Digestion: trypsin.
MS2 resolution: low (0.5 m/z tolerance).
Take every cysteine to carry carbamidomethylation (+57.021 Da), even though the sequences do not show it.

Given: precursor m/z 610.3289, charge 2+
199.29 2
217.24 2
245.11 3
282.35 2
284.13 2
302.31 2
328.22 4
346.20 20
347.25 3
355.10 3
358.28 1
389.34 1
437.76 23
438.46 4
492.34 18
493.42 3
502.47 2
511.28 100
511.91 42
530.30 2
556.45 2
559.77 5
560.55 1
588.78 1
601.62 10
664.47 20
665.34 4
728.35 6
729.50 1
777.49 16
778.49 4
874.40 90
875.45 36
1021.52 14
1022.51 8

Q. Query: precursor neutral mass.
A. The m/z less the proton mass (1.00728), all multiplied by 2, is 1218.643 Da.

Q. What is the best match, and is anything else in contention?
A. TPFPLGDGFIR
Posterior probability: 99%

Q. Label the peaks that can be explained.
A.
511.28,y9^2+
874.40,y8
875.45,y8 isotope
437.76,y8^2+
664.47,y6
346.20,b3
492.34,y4
777.49,y7
1021.52,y9
601.62,p-18^2+
1022.51,y9 isotope
728.35,b7
559.77,y10^2+
328.22,b3-18
778.49,y7 isotope
665.34,y6 isotope
493.42,y4 isotope
556.45,b5
199.29,b2
502.47,y9-18^2+
729.50,b7 isotope

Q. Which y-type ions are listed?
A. y4, y6, y7, y8, y9 and y10.

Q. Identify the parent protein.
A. Copper acquisition factor BIM1-like domain-containing protein (M408DRAFT_325468, A0A0C3BR11), residues 50 to 60.

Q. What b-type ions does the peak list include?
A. b2, b3, b5 and b7.